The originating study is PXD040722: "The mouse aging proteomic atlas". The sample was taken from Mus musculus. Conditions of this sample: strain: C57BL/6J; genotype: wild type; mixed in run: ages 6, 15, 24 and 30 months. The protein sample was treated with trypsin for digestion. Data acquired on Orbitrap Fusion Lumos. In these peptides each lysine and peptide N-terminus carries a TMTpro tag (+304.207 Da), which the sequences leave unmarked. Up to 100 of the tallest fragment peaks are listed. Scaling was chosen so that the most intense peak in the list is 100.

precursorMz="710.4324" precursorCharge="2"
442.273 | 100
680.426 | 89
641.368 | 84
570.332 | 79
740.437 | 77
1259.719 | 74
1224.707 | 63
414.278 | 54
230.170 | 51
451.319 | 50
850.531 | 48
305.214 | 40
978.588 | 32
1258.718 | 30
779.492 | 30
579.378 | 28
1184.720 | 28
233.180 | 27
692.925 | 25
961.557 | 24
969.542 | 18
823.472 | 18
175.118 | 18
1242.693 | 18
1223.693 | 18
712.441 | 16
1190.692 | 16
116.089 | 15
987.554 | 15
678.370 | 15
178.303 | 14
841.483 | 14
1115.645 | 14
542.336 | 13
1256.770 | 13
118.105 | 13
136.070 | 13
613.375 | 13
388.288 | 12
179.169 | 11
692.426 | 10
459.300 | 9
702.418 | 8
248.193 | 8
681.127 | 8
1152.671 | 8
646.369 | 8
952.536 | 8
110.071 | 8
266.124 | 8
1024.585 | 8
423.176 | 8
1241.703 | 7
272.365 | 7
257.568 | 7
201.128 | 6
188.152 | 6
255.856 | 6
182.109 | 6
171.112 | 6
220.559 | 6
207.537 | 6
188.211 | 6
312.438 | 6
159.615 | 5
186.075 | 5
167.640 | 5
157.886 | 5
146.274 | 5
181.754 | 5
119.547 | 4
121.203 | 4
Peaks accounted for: 110.071: H immonium | 171.112: internal AV | 305.214: intact tag | 414.278: a1 | 442.273: b1 | 451.319: y1 | 542.336: a2 | 570.332: b2 | 579.378: y2 | 613.375: a3 | 641.368: b3 | 680.426: y3 | 712.441: a4 | 740.437: b4 | 779.492: y4 | 823.472: b5-H2O | 841.483: b5 | 850.531: y5 | 961.557: y6-NH3 | 969.542: b6 | 978.588: y6
Ranking:
  HQAVTQK (99%)
Chemical formula: C50[13C]14H108N14[15N]4O17 | Error: +0.8 ppm | Share of listed intensity explained: 55% | Backbone bonds with an ion: 6 of 6 | From protein: Transcription elongation factor SPT5 (Supt5h, O55201) | Observed mass: 1418.850 Da